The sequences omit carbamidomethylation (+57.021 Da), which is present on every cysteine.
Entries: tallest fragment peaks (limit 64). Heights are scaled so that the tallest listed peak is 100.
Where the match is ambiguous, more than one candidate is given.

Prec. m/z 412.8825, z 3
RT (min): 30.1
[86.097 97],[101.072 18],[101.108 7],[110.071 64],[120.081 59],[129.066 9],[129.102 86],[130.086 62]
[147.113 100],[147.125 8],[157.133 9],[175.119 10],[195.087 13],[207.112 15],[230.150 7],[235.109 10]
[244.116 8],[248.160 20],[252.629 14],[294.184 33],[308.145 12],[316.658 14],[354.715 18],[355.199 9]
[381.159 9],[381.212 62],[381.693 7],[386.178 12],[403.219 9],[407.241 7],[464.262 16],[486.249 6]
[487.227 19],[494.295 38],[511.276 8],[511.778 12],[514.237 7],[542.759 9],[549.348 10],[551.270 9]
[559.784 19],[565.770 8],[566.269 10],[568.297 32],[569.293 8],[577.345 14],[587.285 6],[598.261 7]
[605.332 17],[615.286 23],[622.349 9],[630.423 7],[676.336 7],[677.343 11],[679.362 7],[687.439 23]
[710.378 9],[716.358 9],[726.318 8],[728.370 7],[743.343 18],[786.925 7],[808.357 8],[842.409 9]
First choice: TNRDQQISFK (confidence 99%)
Elemental formula: C52H85N17O18 | Error: -0.1 ppm | Intensity explained: 64% | Bonds covered: 8 of 9 | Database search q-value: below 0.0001 | Protein: Inner spore coat protein (BATR1942_18400, A0ABM5M311) | Location: 116-125 | Protein's organism: Bacillus atrophaeus | Order taken from the database: R3-D4
Annotated peaks:
147.11 → y1
294.18 → y2
381.21 → y3
494.30 → y4
622.35 → y5
511.28 → y8++
568.30 → y9++
487.23 → b4
244.12 → b4++
615.29 → b5
308.15 → b5++
743.34 → b6
129.10 → y1-H2O
130.09 → y1-NH3
605.33 → y5-NH3
559.78 → y9-NH3++
235.11 → b4-H2O++
598.26 → b5-NH3
726.32 → b6-NH3
587.29 → a5
386.18 → internal NRD
514.24 → internal NRDQ
86.10 → imm(L/I)
101.07 → imm(Q)
101.11 → imm(K)
120.08 → imm(F)

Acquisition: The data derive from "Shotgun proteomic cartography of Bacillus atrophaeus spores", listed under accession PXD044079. Sample from Bacillus atrophaeus ATCC 9372. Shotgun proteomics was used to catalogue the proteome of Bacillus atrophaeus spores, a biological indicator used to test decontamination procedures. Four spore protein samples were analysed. Recorded for this sample: strain: ATCC 9372; material: spores; extract: SDS-PAGE single band, trypsin digest. Proteolysis was carried out with trypsin. Spectra were acquired on Q Exactive HF.